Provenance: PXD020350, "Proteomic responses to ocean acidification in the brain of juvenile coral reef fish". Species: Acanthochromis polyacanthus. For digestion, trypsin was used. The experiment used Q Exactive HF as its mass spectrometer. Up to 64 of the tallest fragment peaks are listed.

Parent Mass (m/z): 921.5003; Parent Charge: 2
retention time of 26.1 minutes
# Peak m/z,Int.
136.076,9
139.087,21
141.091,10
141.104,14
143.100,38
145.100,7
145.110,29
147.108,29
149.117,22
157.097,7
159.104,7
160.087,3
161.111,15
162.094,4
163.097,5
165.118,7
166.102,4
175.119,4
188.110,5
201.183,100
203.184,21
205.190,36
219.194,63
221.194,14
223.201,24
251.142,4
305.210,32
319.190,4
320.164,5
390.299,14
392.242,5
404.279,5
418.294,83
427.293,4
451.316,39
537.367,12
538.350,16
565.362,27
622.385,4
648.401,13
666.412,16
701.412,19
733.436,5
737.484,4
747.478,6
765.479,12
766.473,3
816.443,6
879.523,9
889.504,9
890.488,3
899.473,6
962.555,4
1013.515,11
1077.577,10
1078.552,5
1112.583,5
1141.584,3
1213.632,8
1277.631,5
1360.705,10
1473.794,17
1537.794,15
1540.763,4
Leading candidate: [+304.2054]-LFTVNM[+15.9949]DYSK[+304.2054] (prob. 99%)
Chemical formula: C69[13C]14H132N18[15N]2O24S; Theoretical neutral mass: 1840.9854 Da; Matched intensity: 39%; Backbone bonds with an ion: 9 of 9; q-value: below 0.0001; From protein: Cytochrome c oxidase subunit NDUFA4 (A0A3Q1FLI6); Taxon: Acanthochromis polyacanthus; Order not fixed by the main ion series: none
What each peak is:
418.294: b1
451.316: y1
305.210: cleaved tag
565.362: b2
701.412: y3
538.350: y2
666.412: b3
390.299: a1
648.401: b3-H2O
765.479: b4
537.367: a2
1013.515: y6-CH4SO
1360.705: y9-CH4SO
889.504: prec-CH4SO(2+)
879.523: b5
136.076: Y immonium
1213.632: y8-CH4SO
816.443: y4
899.473: y5-CH4SO
1277.631: y8
1112.583: y7-CH4SO
962.555: b6-CH4SO
737.484: a4
1141.584: b7